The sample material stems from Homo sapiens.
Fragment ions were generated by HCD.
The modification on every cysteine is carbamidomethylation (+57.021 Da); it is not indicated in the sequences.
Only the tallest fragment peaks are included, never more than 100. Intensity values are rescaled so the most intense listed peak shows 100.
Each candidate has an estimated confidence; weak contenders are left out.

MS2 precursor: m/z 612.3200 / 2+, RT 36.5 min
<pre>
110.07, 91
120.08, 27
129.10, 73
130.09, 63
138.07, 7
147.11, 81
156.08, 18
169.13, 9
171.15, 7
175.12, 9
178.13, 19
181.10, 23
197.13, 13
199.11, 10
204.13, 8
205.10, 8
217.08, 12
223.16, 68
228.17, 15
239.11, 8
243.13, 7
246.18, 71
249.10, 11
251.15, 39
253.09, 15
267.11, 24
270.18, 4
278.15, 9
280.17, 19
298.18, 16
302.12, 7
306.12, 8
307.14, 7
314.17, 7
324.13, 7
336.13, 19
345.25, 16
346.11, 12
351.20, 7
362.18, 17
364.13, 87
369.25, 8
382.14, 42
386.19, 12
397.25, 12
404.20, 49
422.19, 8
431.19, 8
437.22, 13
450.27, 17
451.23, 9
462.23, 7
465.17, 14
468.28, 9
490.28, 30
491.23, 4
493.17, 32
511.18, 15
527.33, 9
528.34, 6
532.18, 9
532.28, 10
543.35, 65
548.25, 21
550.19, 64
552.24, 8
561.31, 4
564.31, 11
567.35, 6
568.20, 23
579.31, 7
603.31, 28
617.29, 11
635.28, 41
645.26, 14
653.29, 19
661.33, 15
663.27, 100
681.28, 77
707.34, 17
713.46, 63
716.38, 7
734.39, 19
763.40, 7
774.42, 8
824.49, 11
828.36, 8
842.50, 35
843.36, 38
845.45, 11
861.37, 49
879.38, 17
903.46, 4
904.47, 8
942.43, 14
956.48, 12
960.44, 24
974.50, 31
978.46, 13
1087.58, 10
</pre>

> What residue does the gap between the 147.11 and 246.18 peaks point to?
The match is valine (V): gap 99.07, residue mass 99.07.

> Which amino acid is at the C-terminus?
Lysine, i.e. K.

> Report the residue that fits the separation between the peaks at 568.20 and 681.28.
Observed 113.08, residue mass 113.08, matched to leucine or isoleucine (L/I).

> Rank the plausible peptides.
EDHEGLPTVVK 0.90

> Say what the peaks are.
y1 147.11, y2 246.18, y3 345.25, y5 543.35, y7 713.46, y8 842.50, y9^2+ 490.28, b3 382.14, b4 511.18, b5 568.20, b6 681.28, b8 879.38, b9 978.46, y1-H2O 129.10, y1-NH3 130.09, y2-H2O 228.17, y8-H2O 824.49, b3-H2O 364.13, b4-H2O 493.17, b5-H2O 550.19, b6-H2O 663.27, b8-H2O 861.37, b8-H2O^2+ 431.19, b9-H2O 960.44, a2 217.08, a6 653.29, p-H2O^2+ 603.31, PT-H2O internal 181.10, PT internal 199.11, HE-CO internal 239.11, HE-H2O internal 249.10, DH internal 253.09, HE internal 267.11, PTV-H2O internal 280.17, PTV internal 298.18, HEG-H2O internal 306.12, HEG internal 324.13, HEGL internal 437.22, imm(H) 110.07

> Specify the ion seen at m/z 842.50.
The ion observed at m/z 842.50 is y8. It represents the last 8 residues (EGLPTVVK), charge 1+.